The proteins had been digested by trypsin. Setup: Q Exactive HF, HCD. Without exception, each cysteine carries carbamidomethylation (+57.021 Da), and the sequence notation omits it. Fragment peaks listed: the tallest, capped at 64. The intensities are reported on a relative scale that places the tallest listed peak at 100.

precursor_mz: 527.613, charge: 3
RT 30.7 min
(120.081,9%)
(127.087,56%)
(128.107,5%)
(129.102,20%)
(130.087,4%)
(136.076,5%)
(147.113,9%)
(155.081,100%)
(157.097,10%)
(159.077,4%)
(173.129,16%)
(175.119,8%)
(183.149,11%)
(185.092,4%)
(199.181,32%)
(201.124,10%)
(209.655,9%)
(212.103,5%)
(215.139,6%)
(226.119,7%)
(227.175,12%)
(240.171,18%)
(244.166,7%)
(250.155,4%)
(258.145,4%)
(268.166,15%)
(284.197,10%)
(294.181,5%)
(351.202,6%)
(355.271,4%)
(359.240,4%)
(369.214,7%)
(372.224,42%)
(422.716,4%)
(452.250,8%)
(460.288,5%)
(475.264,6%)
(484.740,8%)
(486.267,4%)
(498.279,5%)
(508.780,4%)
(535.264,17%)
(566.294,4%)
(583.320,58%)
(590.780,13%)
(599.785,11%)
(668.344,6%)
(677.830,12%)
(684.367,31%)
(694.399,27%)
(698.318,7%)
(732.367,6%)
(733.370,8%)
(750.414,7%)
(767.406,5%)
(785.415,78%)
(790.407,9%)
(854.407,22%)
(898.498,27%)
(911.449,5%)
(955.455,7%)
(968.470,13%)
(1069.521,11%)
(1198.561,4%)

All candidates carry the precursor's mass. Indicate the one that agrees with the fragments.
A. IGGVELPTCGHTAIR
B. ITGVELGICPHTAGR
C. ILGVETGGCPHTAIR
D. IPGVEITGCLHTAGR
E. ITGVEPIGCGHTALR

Best fit: C
Totals of matched b and y ions: 3 for A, 5 for B, 14 for C, 2 for D and 4 for E.

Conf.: 0.99
Fragment matches: {"y1": 175.119, "a2": 199.181, "b2": 227.175, "b3": 284.197, "y3": 359.240, "y4": 460.288, "y9^2+": 484.740, "y10^2+": 535.264, "y11-H2O^2+": 590.780, "y11^2+": 599.785, "y13^2+": 677.830, "y6": 694.399, "y8": 911.449, "y9": 968.470, "y10": 1069.521, "y11": 1198.561}